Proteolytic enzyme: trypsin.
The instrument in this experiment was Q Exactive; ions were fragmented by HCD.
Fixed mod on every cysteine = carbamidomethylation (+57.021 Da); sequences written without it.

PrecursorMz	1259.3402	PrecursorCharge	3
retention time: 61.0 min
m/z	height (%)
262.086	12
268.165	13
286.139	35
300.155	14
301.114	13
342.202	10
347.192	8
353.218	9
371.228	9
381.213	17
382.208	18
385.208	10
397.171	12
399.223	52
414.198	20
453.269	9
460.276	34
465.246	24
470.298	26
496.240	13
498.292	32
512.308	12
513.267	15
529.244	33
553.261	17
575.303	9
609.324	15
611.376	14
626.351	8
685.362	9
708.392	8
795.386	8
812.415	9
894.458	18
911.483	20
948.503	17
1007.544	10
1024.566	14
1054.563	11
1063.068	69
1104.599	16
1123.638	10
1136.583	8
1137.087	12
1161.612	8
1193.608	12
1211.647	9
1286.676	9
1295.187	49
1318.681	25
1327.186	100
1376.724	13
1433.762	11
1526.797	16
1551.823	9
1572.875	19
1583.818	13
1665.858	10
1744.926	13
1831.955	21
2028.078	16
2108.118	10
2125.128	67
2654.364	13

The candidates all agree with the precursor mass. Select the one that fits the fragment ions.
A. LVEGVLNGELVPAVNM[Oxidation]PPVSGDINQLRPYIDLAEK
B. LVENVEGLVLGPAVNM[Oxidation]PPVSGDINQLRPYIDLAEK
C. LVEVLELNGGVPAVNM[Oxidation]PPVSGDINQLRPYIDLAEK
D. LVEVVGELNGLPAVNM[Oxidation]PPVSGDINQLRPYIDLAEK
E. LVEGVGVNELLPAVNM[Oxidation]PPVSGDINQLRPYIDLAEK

Answer A: LVEGVLNGELVPAVNM[Oxidation]PPVSGDINQLRPYIDLAEK. The matched b and y ions number 22 for A, 16 for B, 19 for C, 16 for D and 18 for E.

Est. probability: 0.99
What each peak is:
347.192: y3
460.276: y4
575.303: y5
948.503: y8
1104.599: y9
1572.875: y13
1744.926: y15
1831.955: y16
2028.078: y18
2125.128: y19
1063.068: y19^2
1136.583: y20^2
1193.608: y21^2
1327.186: y24^2
1376.724: y25^2
342.202: b3
399.223: b4
498.292: b5
611.376: b6
911.483: b9
1024.566: b10
1123.638: b11
2108.118: y19-17
1054.563: y19-17^2
1161.612: y21-64^2
1295.187: y24-64^2
1318.681: y24-17^2
381.213: b4-18
708.392: b7-17
894.458: b9-17
1007.544: b10-17
2654.364: b26-18
371.228: a4
470.298: a5
262.086: NM[Oxidation] internal
268.165: VPA internal
286.139: VEG internal
300.155: GEL internal
301.114: NGE internal
382.208: PAVN internal
385.208: VEGV internal
414.198: LNGE internal
529.244: PAVNM[Oxidation] internal
553.261: PPVSGD internal
1137.087: y20^2 isotope